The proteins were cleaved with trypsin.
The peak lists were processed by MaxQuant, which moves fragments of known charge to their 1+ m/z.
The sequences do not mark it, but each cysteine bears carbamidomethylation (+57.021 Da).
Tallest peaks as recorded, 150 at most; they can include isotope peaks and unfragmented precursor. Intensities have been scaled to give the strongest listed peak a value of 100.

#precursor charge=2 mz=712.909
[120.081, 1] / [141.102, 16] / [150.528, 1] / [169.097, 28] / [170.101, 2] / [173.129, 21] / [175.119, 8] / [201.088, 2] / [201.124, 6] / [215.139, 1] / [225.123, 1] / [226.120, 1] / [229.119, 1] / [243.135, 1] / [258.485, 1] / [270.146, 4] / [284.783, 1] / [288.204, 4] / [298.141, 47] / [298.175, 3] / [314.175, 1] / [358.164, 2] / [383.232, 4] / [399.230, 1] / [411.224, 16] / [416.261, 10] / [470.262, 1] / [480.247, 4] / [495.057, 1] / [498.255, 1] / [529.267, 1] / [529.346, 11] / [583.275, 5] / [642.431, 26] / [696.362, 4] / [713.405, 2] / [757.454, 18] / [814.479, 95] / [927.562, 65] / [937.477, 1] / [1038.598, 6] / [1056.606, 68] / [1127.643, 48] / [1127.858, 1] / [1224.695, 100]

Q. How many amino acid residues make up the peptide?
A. Residues: 13.

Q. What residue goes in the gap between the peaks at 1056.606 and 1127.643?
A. Subtraction gives 71.037, which matches the residue mass of alanine (A) (71.037).

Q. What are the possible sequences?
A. SLPAELGDLIQLR, firm

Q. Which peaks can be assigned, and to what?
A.
  175.119 y1
  288.204 y2
  416.261 y3
  529.346 y4
  642.431 y5
  757.454 y6
  814.479 y7
  927.562 y8
  1056.606 y9
  1127.643 y10
  1224.695 y11
  201.124 b2
  298.175 b3
  498.255 b5
  1038.598 y9-H2O
  480.247 b5-H2O
  173.129 a2
  470.262 a5
  141.102 PA-CO internal
  169.097 PA internal
  201.088 AE internal
  215.139 EL-CO internal
  225.123 EL-H2O internal
  229.119 DL internal
  243.135 EL internal
  298.141 PAE internal
  411.224 LPAE internal
  583.275 PAELGD internal
  170.101 PA internal 13C

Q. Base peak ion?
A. Identity of m/z 1224.695: y11 - the last 11 residues (PAELGDLIQLR), charge 1+.

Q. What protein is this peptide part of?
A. poly(A)-specific ribonuclease (LOC118269600, A0A9R0EKS2, Spodoptera frugiperda), residues 89 to 101; number of other genes with the same peptide: 3.

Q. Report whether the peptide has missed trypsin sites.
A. The peptide contains none.

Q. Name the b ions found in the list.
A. b2, b3 and b5.